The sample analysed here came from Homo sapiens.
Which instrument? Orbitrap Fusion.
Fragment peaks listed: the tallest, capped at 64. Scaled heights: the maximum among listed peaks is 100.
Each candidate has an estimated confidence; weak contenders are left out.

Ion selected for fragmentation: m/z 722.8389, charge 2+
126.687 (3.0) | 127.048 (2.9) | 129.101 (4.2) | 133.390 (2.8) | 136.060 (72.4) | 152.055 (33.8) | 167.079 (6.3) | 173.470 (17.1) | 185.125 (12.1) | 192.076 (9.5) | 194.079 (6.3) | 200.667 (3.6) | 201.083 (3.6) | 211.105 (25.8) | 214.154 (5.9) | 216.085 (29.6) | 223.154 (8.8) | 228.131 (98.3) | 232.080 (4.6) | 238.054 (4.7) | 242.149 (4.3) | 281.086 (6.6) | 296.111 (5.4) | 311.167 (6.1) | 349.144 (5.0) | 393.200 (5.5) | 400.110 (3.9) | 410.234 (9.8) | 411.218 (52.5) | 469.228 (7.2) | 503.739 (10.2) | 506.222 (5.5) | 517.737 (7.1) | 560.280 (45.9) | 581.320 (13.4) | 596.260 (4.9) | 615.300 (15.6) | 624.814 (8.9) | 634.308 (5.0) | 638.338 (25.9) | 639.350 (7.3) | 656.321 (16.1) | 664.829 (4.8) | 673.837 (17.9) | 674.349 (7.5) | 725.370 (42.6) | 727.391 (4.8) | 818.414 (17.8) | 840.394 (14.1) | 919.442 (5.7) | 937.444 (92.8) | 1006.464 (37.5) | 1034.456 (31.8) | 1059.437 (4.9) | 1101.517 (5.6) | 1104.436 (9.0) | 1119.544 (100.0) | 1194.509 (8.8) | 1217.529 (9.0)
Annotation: y1 +R[Label:13C(6)15N(4)] = 185.13, y3 +PE = 411.22, y5 +GL = 581.32, y6 +G = 638.34, y7 +S = 725.37, y8 +D = 840.39, y9 +P = 937.44, y9 2+ = 469.23, y10 +S[Phospho] = 1104.44, y11 +I = 1217.53, b2 +VQ = 228.13, b10 = 1034.46, y9-H2O = 919.44, y10-H3PO4 = 1006.46, y10-H3PO4 2+ = 503.74, y11-H3PO4 = 1119.54, y11-H3PO4 2+ = 560.28, b2-NH3 = 211.11, b4-H3PO4 = 410.23, prec-H3PO4 2+ = 673.84, internal-QI-CO = 214.15, internal-QI = 242.15, internal-IS[Phospho] = 281.09, y6 13C = 639.35, prec-H3PO4 2+ 13C = 674.35
Possible identities:
#1 VQIS[Phospho]PDSGGLPER[Label:13C(6)15N(4)] [99%]
Bonds covered: 9 of 12 | From protein: Far upstream element-binding protein 2 (KHSRP, Q92945) | Neutral mass: 1443.663 Da | Stretches of unproven order: V1-Q2, G9-L10, P11-E12